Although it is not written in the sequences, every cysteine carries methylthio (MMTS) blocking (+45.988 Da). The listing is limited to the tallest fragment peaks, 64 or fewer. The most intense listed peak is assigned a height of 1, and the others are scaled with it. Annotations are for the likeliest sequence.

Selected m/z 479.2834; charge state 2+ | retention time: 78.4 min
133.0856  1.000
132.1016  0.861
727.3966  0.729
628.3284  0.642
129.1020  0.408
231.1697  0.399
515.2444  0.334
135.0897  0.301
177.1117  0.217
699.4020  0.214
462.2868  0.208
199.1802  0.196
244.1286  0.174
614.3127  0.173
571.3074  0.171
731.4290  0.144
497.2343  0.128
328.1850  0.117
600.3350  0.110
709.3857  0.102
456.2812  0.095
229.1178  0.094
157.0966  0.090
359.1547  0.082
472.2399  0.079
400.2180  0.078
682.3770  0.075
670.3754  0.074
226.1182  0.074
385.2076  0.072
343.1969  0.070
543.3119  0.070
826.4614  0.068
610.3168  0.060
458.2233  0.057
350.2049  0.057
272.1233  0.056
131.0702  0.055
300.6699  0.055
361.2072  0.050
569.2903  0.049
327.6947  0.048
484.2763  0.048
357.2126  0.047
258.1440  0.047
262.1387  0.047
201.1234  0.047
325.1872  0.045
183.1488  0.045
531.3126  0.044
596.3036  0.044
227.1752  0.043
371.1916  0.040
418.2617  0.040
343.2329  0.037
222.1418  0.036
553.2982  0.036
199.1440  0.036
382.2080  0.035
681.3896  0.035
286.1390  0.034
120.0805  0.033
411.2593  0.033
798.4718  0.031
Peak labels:
- 132.10: y1
- 231.17: y2
- 157.10: b2
- 272.12: b3
- 400.22: b4
- 515.24: b5
- 628.33: b6
- 727.40: b7
- 826.46: b8
- 382.21: b4-H2O
- 497.23: b5-H2O
- 610.32: b6-H2O
- 709.39: b7-H2O
- 129.10: a2
- 244.13: a3
- 600.34: a6
- 699.40: a7
- 798.47: a8
- 199.14: int(VV)
- 201.12: int(DL-CO)
- 229.12: int(DL)
- 328.19: int(DLV)
- 343.20: int(VDK)
- 357.21: int(KDL)
- 359.15: int(DKD)
- 456.28: int(KDLV)
- 458.22: int(VDKD)
- 472.24: int(DKDL)
Peptide: GVDKDLVVL, probability 99%
Formula: C43H76N10O14 | Theoretical neutral mass: 956.5542 Da | Share of listed intensity explained: 58% | Cleavages seen: 7 of 8 | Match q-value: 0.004 | From protein: Plasma membrane ATPase (AXG93_3856s1110, A0A176VXJ0) | Cleavage: one end was not made by the enzyme | Residues whose order the peaks leave open: G1-V2

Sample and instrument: The sample was sourced from Marchantia polymorpha. The proteins were cleaved with trypsin. These are HCD spectra acquired on Orbitrap Exploris 480.